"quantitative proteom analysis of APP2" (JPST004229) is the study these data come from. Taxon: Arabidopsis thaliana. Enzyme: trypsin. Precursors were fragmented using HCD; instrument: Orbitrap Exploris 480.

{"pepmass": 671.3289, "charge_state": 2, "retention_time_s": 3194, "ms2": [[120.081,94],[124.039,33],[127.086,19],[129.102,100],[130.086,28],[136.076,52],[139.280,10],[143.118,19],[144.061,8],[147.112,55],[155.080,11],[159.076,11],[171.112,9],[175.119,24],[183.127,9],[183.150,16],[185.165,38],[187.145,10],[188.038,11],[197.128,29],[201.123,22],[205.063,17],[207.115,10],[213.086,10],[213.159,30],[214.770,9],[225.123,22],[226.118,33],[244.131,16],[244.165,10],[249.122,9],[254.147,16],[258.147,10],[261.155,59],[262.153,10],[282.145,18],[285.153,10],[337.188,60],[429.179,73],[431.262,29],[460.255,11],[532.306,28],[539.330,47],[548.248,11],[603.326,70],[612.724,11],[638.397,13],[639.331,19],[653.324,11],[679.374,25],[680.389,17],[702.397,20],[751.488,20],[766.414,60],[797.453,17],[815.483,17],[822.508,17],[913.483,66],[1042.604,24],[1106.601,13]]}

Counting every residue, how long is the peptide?
Residues: 12.

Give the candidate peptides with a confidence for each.
[Gln->pyro-Glu]-QIGM[Oxidation]FSFTGLNK
Confidence: 99%

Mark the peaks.
120.08 -> imm. F | 129.10 -> y(1)-H2O | 130.09 -> y(1)-NH3 | 147.11 -> y(1) | 197.13 -> a(2) | 207.12 -> b(2)-H2O | 225.12 -> b(2) | 244.13 -> y(2)-NH3 | 254.15 -> a(3) | 261.16 -> y(2) | 282.15 -> b(3) | 285.15 -> internal GLN | 429.18 -> b(4) | 431.26 -> y(4) | 532.31 -> y(5) | 639.33 -> prec-CH4SO^2 | 679.37 -> y(6) | 766.41 -> y(7) | 913.48 -> y(8)